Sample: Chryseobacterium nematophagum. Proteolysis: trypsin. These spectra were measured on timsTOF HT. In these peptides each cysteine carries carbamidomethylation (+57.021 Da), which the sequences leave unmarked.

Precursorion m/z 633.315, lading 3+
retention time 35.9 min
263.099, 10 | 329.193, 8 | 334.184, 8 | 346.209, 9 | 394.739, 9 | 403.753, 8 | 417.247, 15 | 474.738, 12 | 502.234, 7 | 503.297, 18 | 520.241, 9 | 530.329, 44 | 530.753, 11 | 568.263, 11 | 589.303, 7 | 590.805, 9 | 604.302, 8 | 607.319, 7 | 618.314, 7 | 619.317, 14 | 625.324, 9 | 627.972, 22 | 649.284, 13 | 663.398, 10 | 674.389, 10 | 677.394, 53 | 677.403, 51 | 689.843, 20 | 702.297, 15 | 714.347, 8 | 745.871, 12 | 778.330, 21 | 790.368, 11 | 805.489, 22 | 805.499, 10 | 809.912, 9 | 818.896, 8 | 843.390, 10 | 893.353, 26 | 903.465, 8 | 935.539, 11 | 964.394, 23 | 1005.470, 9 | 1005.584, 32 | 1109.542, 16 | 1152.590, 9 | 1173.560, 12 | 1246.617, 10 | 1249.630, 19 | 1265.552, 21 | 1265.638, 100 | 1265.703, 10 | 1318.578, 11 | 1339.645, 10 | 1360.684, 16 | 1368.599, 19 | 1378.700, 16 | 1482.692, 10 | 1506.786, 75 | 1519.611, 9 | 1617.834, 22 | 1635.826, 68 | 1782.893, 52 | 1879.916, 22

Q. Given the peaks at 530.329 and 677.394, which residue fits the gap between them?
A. Observed difference: 147.065. Matching residue: phenylalanine (F). Residue mass: 147.068.

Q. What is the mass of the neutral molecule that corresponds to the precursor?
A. 1896.923 Da [(m/z − 1.00728) × 3].

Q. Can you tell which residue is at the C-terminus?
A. K, that is, lysine.

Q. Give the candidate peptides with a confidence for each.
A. DFEKEEDAEKFLAQAK (firm, 99%)

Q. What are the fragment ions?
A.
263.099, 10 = b2 | 329.193, 8 = none | 334.184, 8 = none | 346.209, 9 = y3 | 394.739, 9 = y7-NH3(2+) | 403.753, 8 = none | 417.247, 15 = y4 | 474.738, 12 = none | 502.234, 7 = b4-H2O | 503.297, 18 = y9(2+) | 520.241, 9 = b4 | 530.329, 44 = y5 | 530.753, 11 = none | 568.263, 11 = none | 589.303, 7 = none | 590.805, 9 = none | 604.302, 8 = none | 607.319, 7 = none | 618.314, 7 = none | 619.317, 14 = none | 625.324, 9 = y11(2+) | 627.972, 22 = none | 649.284, 13 = b5 | 663.398, 10 = none | 674.389, 10 = none | 677.394, 53 = y6 | 677.403, 51 = none | 689.843, 20 = y12(2+) | 702.297, 15 = none | 714.347, 8 = none | 745.871, 12 = none | 778.330, 21 = b6 | 790.368, 11 = none | 805.489, 22 = y7 | 805.499, 10 = none | 809.912, 9 = y14-NH3(2+) | 818.896, 8 = none | 843.390, 10 = none | 893.353, 26 = b7 | 903.465, 8 = none | 935.539, 11 = none | 964.394, 23 = b8 | 1005.470, 9 = none | 1005.584, 32 = y9 | 1109.542, 16 = none | 1152.590, 9 = none | 1173.560, 12 = none | 1246.617, 10 = none | 1249.630, 19 = y11 | 1265.552, 21 = none | 1265.638, 100 = none | 1265.703, 10 = none | 1318.578, 11 = none | 1339.645, 10 = none | 1360.684, 16 = y12-H2O | 1368.599, 19 = b11 | 1378.700, 16 = y12 | 1482.692, 10 = none | 1506.786, 75 = y13 | 1519.611, 9 = none | 1617.834, 22 = y14-H2O | 1635.826, 68 = y14 | 1782.893, 52 = y15 | 1879.916, 22 = none

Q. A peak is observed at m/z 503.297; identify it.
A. m/z 503.297 is assigned as y9(2+), that is, the last 9 residues (AEKFLAQAK), charge 2+.

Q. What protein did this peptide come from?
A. DNA topoisomerase 1 (topA, A0A3M7LCM6), residues 211 to 226.

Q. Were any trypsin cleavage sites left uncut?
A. The chain stayed uncut after K4 and K10, which makes 2.

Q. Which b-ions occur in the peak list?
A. b2, b4, b5, b6, b7, b8 and b11.